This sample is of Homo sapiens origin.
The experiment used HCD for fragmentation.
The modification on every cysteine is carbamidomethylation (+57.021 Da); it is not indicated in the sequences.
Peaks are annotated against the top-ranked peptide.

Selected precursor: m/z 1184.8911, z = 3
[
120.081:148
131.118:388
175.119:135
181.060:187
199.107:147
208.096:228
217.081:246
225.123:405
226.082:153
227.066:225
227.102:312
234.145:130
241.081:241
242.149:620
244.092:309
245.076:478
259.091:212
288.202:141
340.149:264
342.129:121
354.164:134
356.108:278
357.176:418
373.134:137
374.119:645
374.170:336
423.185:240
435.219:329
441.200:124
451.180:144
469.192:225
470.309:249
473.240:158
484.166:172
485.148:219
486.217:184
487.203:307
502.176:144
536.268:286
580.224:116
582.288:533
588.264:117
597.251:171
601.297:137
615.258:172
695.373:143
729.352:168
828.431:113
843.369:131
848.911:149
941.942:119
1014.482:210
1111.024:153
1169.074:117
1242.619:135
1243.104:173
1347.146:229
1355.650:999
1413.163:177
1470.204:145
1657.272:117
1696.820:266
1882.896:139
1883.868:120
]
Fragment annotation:
ion	m/z
y14	1696.820
y14(2+)	848.911
y16 +AD	1882.896
y16(2+)	941.942
y20(2+)	1169.074
y21(2+) +F	1242.619
y23(2+) +PE	1355.650
y24(2+) +D	1413.163
b2 +LQ	242.149
b3 +D	357.176
b4 +E	486.217
b5 +E	615.258
b7 +LD	843.369
y19-17(2+)	1111.024
y23-17(2+)	1347.146
b2-17	225.123
b3-17	340.149
b4-17	469.192
b5-18	597.251
internal-DPE	342.129
internal-DEE-18	356.108
internal-QDE	373.134
internal-DEE	374.119
internal-PEF	374.170
internal-PEFV	473.240
internal-DEEL	487.203
internal-QDEE	502.176
internal-PEFVQ	601.297
internal-PEFVQQ	729.352
imm. F	120.081
Possible sequences: {"LQDEELDPEFVQQVADFCSYIFSN[Deamidated]SKTKTL": "90%"}
Modifications: deamidation on N24 | Chemical formula: C158H238N36O55S | Calculated monoisotopic mass: 3551.6654 Da | Explained intensity: 51% | Precursor neutral mass: 3551.651 Da | Order not shown by the fragments: L1-Q2, P8-E9, V11-V14, A15-D16, F17-L30